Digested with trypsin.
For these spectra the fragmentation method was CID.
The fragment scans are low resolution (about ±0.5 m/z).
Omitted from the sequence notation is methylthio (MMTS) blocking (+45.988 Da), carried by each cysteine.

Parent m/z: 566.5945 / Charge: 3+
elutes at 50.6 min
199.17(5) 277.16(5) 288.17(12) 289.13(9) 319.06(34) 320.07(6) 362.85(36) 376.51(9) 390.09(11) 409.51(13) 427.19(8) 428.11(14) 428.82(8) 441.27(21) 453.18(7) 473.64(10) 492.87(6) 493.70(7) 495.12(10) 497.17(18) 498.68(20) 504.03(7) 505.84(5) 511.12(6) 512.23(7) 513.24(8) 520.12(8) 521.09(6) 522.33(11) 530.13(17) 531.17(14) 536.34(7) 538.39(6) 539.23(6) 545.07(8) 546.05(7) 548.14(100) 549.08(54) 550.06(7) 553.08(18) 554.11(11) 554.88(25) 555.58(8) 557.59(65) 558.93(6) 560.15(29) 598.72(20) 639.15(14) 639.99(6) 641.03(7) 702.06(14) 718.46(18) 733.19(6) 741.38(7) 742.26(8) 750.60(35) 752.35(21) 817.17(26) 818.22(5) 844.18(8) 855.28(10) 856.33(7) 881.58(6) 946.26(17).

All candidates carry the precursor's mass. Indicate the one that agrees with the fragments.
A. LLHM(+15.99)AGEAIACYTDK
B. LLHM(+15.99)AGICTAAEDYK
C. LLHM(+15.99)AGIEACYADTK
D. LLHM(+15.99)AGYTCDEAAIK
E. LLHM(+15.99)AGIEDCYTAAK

Which one? E, LLHM(+15.99)AGIEDCYTAAK. Count the b and y ions that match: 8 for A, 11 for B, 14 for C, 6 for D and 19 for E.

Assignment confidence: confident, 99%
Marked peaks: a2+ = 199.17, y5++ = 277.16, b7++ = 376.51, y4+ = 390.09, y7++ = 409.51, b8++ = 441.27, y8++ = 473.64, b9++ = 498.68, b4+ = 511.12, y9++ = 530.13, y5+ = 553.08, y10++ = 558.93, b6+ = 639.15, b6+ M+1 = 639.99, y6+ = 702.06, b7+ = 752.35, y7+ = 817.17, y7+ M+1 = 818.22, y8+ = 946.26